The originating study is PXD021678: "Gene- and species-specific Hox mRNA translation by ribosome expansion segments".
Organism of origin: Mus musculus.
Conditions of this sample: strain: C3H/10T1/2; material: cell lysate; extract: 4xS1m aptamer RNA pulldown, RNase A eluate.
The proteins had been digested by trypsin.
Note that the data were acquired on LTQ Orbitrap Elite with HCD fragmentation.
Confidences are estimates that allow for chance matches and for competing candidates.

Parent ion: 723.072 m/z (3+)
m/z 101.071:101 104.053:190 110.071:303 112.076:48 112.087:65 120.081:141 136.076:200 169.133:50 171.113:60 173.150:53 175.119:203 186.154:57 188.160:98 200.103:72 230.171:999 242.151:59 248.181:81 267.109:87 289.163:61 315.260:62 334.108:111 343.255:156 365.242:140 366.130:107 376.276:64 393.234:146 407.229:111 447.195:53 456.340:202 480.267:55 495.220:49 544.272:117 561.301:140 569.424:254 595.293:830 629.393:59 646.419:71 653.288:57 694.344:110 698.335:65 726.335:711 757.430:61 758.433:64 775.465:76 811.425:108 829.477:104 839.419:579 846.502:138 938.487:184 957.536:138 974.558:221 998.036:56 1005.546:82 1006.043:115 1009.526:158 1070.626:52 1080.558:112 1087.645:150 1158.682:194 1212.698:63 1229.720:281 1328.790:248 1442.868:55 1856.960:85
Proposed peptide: (+229.16)-YSDMIVAAIQAEK(+229.16)NR, near certain, 99%
PTMs: a TMT 6/10/11-plex tag on the N-terminus and a TMT 6/10/11-plex tag on K13
Elemental formula: C89[13C]8H161N23[15N]2O28S
Monoisotopic mass: 2166.1873 Da
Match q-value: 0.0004
Neutral mass: 2166.194 Da
Residues the ladder does not order: none
Assignments:
175.119: y1 +R
289.163: y2 +N
646.419: y3 +K(+229.16)
775.465: y4 +E
846.502: y5 +A
974.558: y6 +Q
1087.645: y7 +I
1158.682: y8 +A
1229.720: y9 +A
1328.790: y10 +V
393.234: b1 +(+229.16)-Y
480.267: b2 +S
595.293: b3 +D
726.335: b4 +M
839.419: b5 +I
938.487: b6 +V
1009.526: b7 +A
1080.558: b8 +A
629.393: y3-17
758.433: y4-17
829.477: y5-17
957.536: y6-17
1070.626: y7-17
1212.698: y9-17
365.242: a1
698.335: a4
811.425: a5
171.113: int VA
200.103: int QA
242.151: int IQ
334.108: int SDM
447.195: int SDMI
101.071: imm Q
104.053: imm M
112.087: imm R-17
136.076: imm Y
230.171: whole tag